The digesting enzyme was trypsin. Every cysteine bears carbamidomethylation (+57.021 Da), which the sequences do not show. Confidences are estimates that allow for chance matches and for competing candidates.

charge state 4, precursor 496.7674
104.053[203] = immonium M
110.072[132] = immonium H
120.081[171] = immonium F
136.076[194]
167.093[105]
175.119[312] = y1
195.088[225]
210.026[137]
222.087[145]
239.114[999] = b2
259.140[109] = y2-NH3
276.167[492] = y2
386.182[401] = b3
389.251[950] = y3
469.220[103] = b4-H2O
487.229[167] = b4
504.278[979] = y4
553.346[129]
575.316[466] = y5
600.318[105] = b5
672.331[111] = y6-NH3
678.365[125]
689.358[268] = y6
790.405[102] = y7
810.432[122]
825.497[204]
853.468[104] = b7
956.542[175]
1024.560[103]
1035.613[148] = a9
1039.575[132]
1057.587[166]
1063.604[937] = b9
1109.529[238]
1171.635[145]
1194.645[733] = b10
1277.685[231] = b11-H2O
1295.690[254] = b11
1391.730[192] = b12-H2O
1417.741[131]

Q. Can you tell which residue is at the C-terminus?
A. R, that is, arginine.

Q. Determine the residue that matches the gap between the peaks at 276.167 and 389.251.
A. The step is 113.084; leucine or isoleucine (L/I) has residue mass 113.084 and matches it.

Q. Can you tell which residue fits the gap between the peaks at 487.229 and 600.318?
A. Delta = 113.089; match: leucine or isoleucine (L/I) (residue mass 113.084).

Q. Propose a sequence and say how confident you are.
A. THFTLPRPLMTNADLTR, 99%

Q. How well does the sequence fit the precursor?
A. We calculate m/z 496.7663, so the error is +2.3 ppm.

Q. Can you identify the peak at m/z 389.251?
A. Assignment for m/z 389.251: y3, i.e. the last 3 residues (LTR), charge 1+.